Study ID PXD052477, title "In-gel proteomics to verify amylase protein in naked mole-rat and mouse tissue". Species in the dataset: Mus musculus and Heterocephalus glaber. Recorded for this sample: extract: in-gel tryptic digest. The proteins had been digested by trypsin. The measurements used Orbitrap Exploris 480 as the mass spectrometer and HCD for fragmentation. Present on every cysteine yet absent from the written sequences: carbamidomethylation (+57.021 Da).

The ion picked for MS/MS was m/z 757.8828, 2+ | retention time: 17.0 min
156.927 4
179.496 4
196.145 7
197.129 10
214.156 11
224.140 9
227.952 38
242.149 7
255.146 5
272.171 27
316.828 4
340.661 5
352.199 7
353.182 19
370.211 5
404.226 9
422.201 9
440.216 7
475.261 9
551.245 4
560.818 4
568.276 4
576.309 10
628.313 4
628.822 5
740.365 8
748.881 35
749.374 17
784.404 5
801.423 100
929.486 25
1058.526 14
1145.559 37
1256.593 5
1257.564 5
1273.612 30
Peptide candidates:
1. QLQSEQPQTAAARS (prob. 99%)
PTMs: none; Formula: C61H103N21O24; Matched intensity: 72%; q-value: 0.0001; Order taken from the database: Q1-L2, P7-Q8, A11-S14
Marked peaks: y4 (404.226) | y5 (475.261) | y6 (576.309) | y8 (801.423) | y9 (929.486) | y10 (1058.526) | y11 (1145.559) | y12 (1273.612) | b2 (242.149) | b3 (370.211) | y8-NH3 (784.404) | y12-NH3 (1256.593) | y12-H2O++ (628.313) | b2-H2O (224.140) | b3-H2O (352.199) | b3-NH3 (353.182) | b4-NH3 (440.216) | b5-H2O (568.276) | a2 (214.156) | prec-H2O++ (748.881) | prec-NH3++ (749.374)